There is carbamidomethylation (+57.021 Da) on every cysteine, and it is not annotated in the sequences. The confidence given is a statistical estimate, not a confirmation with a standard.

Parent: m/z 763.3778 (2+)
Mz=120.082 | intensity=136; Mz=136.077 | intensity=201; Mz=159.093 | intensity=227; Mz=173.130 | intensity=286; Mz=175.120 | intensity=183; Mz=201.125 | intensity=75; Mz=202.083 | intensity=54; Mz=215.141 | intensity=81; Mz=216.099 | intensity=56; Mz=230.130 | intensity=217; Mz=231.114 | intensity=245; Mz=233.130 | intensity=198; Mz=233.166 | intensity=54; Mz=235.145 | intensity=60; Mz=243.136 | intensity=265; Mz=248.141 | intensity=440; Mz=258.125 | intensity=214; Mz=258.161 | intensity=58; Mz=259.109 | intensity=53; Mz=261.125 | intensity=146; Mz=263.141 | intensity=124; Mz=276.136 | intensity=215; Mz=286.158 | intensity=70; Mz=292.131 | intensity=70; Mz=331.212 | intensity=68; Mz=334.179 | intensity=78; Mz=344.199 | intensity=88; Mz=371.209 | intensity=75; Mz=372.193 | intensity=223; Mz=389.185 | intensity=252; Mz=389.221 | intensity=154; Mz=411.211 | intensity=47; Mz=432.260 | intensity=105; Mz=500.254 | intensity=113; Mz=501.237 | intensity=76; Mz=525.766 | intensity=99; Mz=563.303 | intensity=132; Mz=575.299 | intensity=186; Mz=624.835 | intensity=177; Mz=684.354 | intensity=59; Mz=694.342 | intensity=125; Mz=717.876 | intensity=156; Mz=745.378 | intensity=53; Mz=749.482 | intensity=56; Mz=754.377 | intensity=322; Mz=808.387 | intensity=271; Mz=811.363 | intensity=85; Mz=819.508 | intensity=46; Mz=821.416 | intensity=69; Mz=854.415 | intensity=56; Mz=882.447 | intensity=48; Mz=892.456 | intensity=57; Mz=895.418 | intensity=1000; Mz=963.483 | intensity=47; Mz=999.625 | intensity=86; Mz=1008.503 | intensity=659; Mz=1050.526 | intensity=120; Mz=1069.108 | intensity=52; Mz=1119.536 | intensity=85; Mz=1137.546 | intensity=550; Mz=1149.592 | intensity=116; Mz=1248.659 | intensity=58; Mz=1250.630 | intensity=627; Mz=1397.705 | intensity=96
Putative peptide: QFLELSNMMTGVR
ID confidence: confident
Alternatives: -
Chemical formula: C65H108N18O20S2; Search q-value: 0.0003; Observed mass: 1524.741 Da; Peptide ends: one end was not made by the enzyme; Stretches of unproven order: G11-V12
Peak assignments: imm F at 120.082, LS-CO internal at 173.130, y1 at 175.120, LS internal at 201.125, SN internal at 202.083, LE-CO internal at 215.141, LE internal at 243.136, a2 at 248.141, b2-H2O at 258.125, b2-NH3 at 259.109, b2 at 276.136, y3 at 331.212, b3-H2O at 371.209, b3-NH3 at 372.193, MTGV internal at 389.185, b3 at 389.221, y4 at 432.260, b4-H2O at 500.254, b4-NH3 at 501.237, y5 at 563.303, y6 at 694.342, p-H2O++ at 754.377, y7 at 808.387, y8 at 895.418, y9 at 1008.503, y10-H2O at 1119.536, y10 at 1137.546, y11 at 1250.630, y12 at 1397.705

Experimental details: Peptides were generated by digestion with trypsin. Fragmentation by HCD; spectra measured on Orbitrap Exploris 480.